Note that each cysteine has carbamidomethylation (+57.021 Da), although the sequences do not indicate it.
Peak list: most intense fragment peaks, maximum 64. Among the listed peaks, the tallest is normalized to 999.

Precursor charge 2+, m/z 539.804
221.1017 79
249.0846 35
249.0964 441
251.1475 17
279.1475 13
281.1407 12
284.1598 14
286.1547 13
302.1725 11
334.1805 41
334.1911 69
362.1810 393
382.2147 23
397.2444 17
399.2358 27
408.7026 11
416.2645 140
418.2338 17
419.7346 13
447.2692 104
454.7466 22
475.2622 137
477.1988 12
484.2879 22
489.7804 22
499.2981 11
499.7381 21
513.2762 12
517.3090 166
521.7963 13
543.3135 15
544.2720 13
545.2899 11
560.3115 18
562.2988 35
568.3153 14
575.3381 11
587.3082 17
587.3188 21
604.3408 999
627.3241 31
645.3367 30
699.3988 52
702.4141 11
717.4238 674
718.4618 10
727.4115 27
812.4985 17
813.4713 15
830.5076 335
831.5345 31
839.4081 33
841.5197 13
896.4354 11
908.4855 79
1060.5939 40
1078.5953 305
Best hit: (pyro)-EHLISTLQR
Certainty: 0.90
PTMs: cyclisation to pyroglutamate on the N-terminus | Molecular formula: C47H79N15O14 | Intensity explained: 85% | Bonds covered: 6 of 8 | From protein: DNA-directed RNA polymerase subunit omega (rpoZ, B8H618) | Residues: 65-73 | Taxon: Caulobacter vibrioides | Observed mass: 1077.593 Da
Peak labels:
m/z 221.10: a_2
m/z 249.10: b_2
m/z 251.15: int(HL)
m/z 284.16: int(IST-H2O)
m/z 286.15: y_2-NH3
m/z 302.17: int(IST)
m/z 334.19: a_3
m/z 362.18: b_3
m/z 399.24: y_3-NH3
m/z 416.26: y_3
m/z 447.27: a_4
m/z 475.26: b_4
m/z 484.29: y_8++
m/z 499.30: y_4-H2O
m/z 517.31: y_4
m/z 562.30: b_5
m/z 587.32: y_5-NH3
m/z 604.34: y_5
m/z 645.34: b_6-H2O
m/z 717.42: y_6
m/z 812.50: y_7-H2O
m/z 813.47: y_7-NH3
m/z 830.51: y_7
m/z 1078.60: precursor

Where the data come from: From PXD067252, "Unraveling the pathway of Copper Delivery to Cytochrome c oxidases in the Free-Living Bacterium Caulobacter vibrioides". Species of origin: Caulobacter vibrioides NA1000. Proteolysis was carried out with trypsin. Instrument used: timsTOF Pro.